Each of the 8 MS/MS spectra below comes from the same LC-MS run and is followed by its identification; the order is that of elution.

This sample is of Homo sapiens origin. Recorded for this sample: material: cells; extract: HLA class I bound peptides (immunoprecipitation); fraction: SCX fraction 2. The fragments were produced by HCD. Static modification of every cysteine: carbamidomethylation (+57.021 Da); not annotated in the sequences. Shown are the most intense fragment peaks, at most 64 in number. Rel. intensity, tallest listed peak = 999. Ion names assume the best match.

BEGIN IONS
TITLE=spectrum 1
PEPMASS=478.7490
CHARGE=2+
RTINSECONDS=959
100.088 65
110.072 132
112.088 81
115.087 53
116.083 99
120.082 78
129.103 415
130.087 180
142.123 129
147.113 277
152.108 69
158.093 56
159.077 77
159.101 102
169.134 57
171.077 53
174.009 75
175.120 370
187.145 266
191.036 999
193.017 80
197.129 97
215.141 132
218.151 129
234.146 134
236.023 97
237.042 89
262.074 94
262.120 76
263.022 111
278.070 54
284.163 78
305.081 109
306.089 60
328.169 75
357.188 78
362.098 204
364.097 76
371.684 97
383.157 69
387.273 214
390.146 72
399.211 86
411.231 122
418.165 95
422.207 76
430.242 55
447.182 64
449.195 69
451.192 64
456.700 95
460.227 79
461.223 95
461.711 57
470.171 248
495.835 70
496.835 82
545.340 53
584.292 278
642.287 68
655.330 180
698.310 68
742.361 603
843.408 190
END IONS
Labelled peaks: 110.072 -> imm. H | 112.088 -> imm. R-NH3 | 158.093 -> y1-NH3 | 175.120 -> y1 | 187.145 -> a2 | 197.129 -> b2-H2O | 215.141 -> b2 | 284.163 -> b3-H2O | 328.169 -> y6++ | 371.684 -> y7++ | 399.211 -> y3 | 422.207 -> y8++ | 584.292 -> y5 | 655.330 -> y6 | 742.361 -> y7 | 843.408 -> y8
ID: LTSAGQSHR (confidence 0.99)
Share of listed intensity explained: 32% | Bonds covered: 6 of 8

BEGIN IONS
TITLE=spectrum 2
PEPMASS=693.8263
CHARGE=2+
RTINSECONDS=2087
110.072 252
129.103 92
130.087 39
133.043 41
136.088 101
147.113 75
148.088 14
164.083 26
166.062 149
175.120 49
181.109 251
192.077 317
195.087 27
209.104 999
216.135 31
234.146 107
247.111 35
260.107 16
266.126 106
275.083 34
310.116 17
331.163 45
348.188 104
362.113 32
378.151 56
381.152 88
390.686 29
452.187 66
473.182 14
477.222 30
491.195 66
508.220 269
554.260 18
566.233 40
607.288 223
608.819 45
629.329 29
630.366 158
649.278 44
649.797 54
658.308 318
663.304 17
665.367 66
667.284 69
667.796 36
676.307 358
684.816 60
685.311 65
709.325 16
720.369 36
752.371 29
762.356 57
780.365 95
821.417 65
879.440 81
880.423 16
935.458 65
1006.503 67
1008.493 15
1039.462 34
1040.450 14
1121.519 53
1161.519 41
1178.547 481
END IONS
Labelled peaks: 110.072 -> imm. H | 129.103 -> y1-H2O | 130.087 -> y1-NH3 | 133.043 -> imm. C(cam) | 147.113 -> y1 | 181.109 -> a2 | 195.087 -> int(HG) | 209.104 -> b2 | 216.135 -> y2-H2O | 234.146 -> y2 | 260.107 -> int(VC) | 266.126 -> b3 | 275.083 -> int(CN) | 310.116 -> int(HGD) | 331.163 -> y3-NH3 | 348.188 -> y3 | 362.113 -> int(CNS) | 381.152 -> b4 | 390.686 -> b8++ | 452.187 -> b5 | 491.195 -> y4-NH3 | 508.220 -> y4 | 566.233 -> b6 | 607.288 -> y5 | 649.278 -> b7-H2O | 649.797 -> y12-NH3++ | 658.308 -> y12++ | 667.284 -> b7 | 684.816 -> p-H2O++ | 685.311 -> p-NH3++ | 720.369 -> y6 | 752.371 -> a8 | 762.356 -> b8-H2O | 780.365 -> b8 | 821.417 -> y7 | 879.440 -> b9 | 935.458 -> y8 | 1006.503 -> y9 | 1039.462 -> b10 | 1121.519 -> y10 | 1161.519 -> y11-NH3 | 1178.547 -> y11
ID: AHGDANTIVCNSK (confidence 0.99)
Share of listed intensity explained: 75% | Bonds covered: 12 of 12

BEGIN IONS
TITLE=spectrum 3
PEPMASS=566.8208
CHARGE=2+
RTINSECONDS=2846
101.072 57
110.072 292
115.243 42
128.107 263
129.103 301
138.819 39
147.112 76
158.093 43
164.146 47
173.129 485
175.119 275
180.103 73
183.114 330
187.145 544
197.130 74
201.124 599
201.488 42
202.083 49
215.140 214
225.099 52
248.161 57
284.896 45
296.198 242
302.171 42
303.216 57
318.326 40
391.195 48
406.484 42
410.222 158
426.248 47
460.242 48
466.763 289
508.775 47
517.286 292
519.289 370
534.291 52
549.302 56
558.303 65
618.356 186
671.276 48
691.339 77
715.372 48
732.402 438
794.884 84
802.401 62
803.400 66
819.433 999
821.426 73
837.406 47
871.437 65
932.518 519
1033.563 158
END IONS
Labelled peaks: 129.103 -> y1-H2O | 147.112 -> y1 | 173.129 -> a2 | 183.114 -> b2-H2O | 187.145 -> int(TL-CO) | 197.130 -> int(TL-H2O) | 201.124 -> b2 | 202.083 -> int(SN) | 215.140 -> int(TL) | 296.198 -> b3-H2O | 302.171 -> int(TLS) | 303.216 -> y2 | 410.222 -> y7++ | 466.763 -> y8++ | 508.775 -> y9-NH3++ | 517.286 -> y9++ | 519.289 -> y4 | 558.303 -> p-NH3++ | 618.356 -> y5 | 715.372 -> y6-NH3 | 732.402 -> y6 | 802.401 -> y7-NH3 | 819.433 -> y7 | 932.518 -> y8 | 1033.563 -> y9
ID: VTLSNVSERK (confidence 0.99)
Share of listed intensity explained: 76% | Bonds covered: 8 of 9

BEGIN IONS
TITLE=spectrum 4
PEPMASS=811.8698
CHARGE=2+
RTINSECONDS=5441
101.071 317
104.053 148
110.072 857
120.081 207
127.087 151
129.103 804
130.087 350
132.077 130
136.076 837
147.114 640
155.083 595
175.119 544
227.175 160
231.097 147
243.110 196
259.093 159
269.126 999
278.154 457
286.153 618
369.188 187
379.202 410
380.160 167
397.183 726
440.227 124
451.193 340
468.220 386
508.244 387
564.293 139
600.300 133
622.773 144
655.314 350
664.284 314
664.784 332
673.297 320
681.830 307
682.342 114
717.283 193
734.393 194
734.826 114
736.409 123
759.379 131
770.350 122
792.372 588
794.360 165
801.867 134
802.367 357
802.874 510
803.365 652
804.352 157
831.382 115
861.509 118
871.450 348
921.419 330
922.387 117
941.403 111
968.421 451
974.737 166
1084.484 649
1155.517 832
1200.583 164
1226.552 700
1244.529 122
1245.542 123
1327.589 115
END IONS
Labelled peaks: 101.071 -> imm. Q | 104.053 -> imm. M | 110.072 -> imm. H | 120.081 -> imm. F | 127.087 -> a2 | 129.103 -> y1-H2O | 130.087 -> y1-NH3 | 136.076 -> imm. Y | 147.114 -> y1 | 155.083 -> b2 | 231.097 -> int(ET) | 243.110 -> int(NQ) | 269.126 -> b3 | 278.154 -> y2 | 369.188 -> a4 | 379.202 -> y3 | 380.160 -> b4-NH3 | 397.183 -> b4 | 440.227 -> a5 | 451.193 -> b5-NH3 | 468.220 -> b5 | 508.244 -> y4 | 622.773 -> b11++ | 655.314 -> y5 | 664.284 -> b12-H2O++ | 664.784 -> b12-NH3++ | 673.297 -> b12++ | 734.826 -> y12++ | 792.372 -> y6 | 802.874 -> p-H2O++ | 803.365 -> p-NH3++ | 921.419 -> y7 | 968.421 -> b9 | 1084.484 -> y8 | 1155.517 -> y9 | 1226.552 -> y10 | 1244.529 -> b11 | 1245.542 -> b11 isotope | 1327.589 -> b12-H2O
ID: PGNQAAYEHFETMK (confidence 0.99)
Share of listed intensity explained: 76% | Bonds covered: 12 of 13

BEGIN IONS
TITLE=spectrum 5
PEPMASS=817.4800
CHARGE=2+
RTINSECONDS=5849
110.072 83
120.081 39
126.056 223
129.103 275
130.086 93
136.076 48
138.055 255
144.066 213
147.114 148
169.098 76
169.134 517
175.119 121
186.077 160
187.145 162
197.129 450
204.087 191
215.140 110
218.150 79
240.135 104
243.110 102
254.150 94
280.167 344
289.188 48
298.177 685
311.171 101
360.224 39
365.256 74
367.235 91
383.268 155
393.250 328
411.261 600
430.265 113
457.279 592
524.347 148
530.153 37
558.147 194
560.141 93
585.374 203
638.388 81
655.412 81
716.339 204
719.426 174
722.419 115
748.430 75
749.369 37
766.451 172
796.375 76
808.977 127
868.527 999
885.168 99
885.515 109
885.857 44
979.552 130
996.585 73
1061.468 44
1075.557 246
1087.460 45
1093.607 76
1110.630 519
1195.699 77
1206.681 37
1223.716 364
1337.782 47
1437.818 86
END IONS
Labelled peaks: 129.103 -> y1-H2O | 130.086 -> y1-NH3 | 147.114 -> y1 | 169.098 -> int(PA) | 169.134 -> a2 | 187.145 -> int(TI-CO) | 197.129 -> b2 | 215.140 -> int(TI) | 218.150 -> y2 | 240.135 -> int(PAA) | 243.110 -> int(NQ) | 280.167 -> b3-H2O | 289.188 -> y3 | 298.177 -> b3 | 311.171 -> int(PAAA) | 360.224 -> y4 | 383.268 -> a4 | 393.250 -> b4-H2O | 411.261 -> b4 | 457.279 -> y5 | 524.347 -> b5 | 585.374 -> y6 | 638.388 -> b6 | 719.426 -> y14++ | 748.430 -> b7-H2O | 766.451 -> b7 | 808.977 -> p-NH3++ | 868.527 -> y9 | 979.552 -> y10-NH3 | 996.585 -> y10 | 1093.607 -> y11-NH3 | 1110.630 -> y11 | 1206.681 -> y12-NH3 | 1223.716 -> y12
ID: PVTIINQPSVKPAAAK (confidence 0.90)
Share of listed intensity explained: 71% | Bonds covered: 12 of 15

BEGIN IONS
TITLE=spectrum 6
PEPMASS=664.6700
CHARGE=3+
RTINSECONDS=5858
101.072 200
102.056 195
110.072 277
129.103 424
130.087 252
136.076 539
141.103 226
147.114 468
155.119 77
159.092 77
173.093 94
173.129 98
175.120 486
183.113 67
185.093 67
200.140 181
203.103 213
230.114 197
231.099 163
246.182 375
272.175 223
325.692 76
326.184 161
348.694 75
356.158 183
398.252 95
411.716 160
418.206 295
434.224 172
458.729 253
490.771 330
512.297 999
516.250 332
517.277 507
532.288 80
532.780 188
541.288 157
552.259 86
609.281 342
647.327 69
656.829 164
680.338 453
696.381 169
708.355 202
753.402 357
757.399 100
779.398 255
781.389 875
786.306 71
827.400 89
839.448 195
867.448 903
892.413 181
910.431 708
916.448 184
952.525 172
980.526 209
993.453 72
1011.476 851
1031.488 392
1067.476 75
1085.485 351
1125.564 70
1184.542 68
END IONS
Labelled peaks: 101.072 -> imm. Q | 102.056 -> imm. E | 136.076 -> imm. Y | 175.120 -> y1 | 185.093 -> int(PS) | 203.103 -> int(TE-CO) | 231.099 -> int(TE) | 348.694 -> b7++ | 356.158 -> int(NPSG) | 398.252 -> b4 | 418.206 -> y3 | 434.224 -> b9++ | 490.771 -> b10++ | 512.297 -> b5 | 517.277 -> y4 | 532.288 -> b11-H2O++ | 532.780 -> b11-NH3++ | 541.288 -> b11++ | 647.327 -> b13-H2O++ | 680.338 -> y5 | 696.381 -> b7 | 753.402 -> b8 | 781.389 -> y6 | 839.448 -> a9 | 867.448 -> b9 | 892.413 -> y7-H2O | 910.431 -> y7 | 980.526 -> b10 | 1011.476 -> y8
ID: ARVANPSGNLTETYVQDR at M+1 (confidence 0.90)
Share of listed intensity explained: 60% | Bonds covered: 12 of 17

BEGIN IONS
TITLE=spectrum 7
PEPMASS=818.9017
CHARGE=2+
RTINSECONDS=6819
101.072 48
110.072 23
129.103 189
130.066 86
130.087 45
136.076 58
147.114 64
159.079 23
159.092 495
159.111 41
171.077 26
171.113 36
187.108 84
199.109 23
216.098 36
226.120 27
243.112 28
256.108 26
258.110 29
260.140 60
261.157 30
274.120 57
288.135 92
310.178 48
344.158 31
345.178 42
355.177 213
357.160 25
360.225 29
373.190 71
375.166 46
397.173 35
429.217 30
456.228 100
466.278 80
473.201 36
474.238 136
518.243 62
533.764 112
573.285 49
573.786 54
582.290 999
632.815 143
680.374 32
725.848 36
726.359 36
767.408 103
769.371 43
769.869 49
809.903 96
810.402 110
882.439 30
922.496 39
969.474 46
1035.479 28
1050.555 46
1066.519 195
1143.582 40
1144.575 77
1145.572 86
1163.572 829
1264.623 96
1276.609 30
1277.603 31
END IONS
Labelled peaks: 129.103 -> y1-H2O | 130.087 -> y1-NH3 | 136.076 -> imm. Y | 147.114 -> y1 | 159.092 -> imm. W | 159.111 -> a2 | 171.113 -> int(TP-CO) | 187.108 -> b2 | 199.109 -> int(TP) | 256.108 -> int(SW-H2O) | 260.140 -> int(WT-CO) | 274.120 -> int(SW) | 288.135 -> int(WT) | 310.178 -> y2 | 355.177 -> b3-H2O | 357.160 -> int(SWT-H2O) | 373.190 -> b3 | 375.166 -> int(SWT) | 397.173 -> int(PPSD) | 456.228 -> b4-H2O | 466.278 -> y3 | 474.238 -> b4 | 533.764 -> y9++ | 573.285 -> y10-H2O++ | 573.786 -> y10-H2O++ isotope | 582.290 -> y10++ | 632.815 -> y11++ | 680.374 -> y5 | 725.848 -> y12++ | 767.408 -> y6 | 769.371 -> y13++ | 769.869 -> y13++ isotope | 809.903 -> p-H2O++ | 810.402 -> p-H2O++ isotope | 882.439 -> y7 | 969.474 -> y8 | 1066.519 -> y9 | 1145.572 -> y10-H2O | 1163.572 -> y10 | 1264.623 -> y11
ID: VSWTPPSDSVDRYK (confidence 0.99)
Share of listed intensity explained: 85% | Bonds covered: 12 of 13

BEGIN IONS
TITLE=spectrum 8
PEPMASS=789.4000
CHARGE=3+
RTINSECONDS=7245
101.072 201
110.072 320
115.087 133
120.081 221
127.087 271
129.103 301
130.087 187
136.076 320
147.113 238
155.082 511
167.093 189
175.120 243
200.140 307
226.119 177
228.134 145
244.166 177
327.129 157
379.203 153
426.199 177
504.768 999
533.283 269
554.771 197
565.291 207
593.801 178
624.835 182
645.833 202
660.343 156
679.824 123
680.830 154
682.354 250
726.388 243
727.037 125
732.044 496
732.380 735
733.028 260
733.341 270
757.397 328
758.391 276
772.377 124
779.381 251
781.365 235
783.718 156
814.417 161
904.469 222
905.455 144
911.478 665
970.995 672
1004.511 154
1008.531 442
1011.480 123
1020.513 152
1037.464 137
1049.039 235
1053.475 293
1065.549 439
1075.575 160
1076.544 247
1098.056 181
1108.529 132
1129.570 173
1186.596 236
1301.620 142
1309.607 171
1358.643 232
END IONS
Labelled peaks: 101.072 -> imm. Q | 120.081 -> imm. F | 175.120 -> y1 | 327.129 -> b4 | 379.203 -> y7++ | 426.199 -> b5 | 504.768 -> y10++ | 533.283 -> y11++ | 645.833 -> y13++ | 660.343 -> y6 | 679.824 -> b15++ | 732.044 -> y23+++ | 732.380 -> y23+++ isotope | 757.397 -> y7 | 783.718 -> p-NH3+++ | 814.417 -> y8 | 911.478 -> y9 | 970.995 -> y20++ | 1008.531 -> y10 | 1020.513 -> y21++ | 1049.039 -> y22++ | 1065.549 -> y11 | 1301.620 -> b14 | 1358.643 -> b15
ID: GDPGVGERGPPGPQGPPGPPGPSFR (confidence 0.90)
Share of listed intensity explained: 47% | Bonds covered: 12 of 24